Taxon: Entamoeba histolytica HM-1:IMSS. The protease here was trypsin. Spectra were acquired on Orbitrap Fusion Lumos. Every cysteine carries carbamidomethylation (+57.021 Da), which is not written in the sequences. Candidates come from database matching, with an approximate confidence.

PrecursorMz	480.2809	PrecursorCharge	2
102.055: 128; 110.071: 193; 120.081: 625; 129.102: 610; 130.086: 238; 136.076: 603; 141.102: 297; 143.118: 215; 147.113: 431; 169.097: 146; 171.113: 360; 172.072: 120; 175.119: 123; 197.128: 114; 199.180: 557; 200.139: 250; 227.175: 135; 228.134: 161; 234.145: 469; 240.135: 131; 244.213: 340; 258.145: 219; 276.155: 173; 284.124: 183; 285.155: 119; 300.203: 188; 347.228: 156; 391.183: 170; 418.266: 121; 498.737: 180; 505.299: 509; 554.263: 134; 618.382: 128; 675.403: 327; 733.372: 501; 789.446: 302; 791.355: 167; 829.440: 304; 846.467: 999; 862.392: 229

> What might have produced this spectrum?
IGNGISAISK (prob. 99%)

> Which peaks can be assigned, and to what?
y1-H2O	129.102
y1-NH3	130.086
a2	143.118
y1	147.113
b2	171.113
internal GN	172.072
y2	234.145
internal GIS-H2O	240.135
internal GIS	258.145
b3	285.155
y3	347.228
y4	418.266
y5	505.299
y6	618.382
y7	675.403
y8	789.446
y9-NH3	829.440
y9	846.467

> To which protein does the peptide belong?
von willebrand factor type a domain containing protein (EHI_049820, C4LUI1), residues 356 to 365 (other genes whose proteins hold it: 3).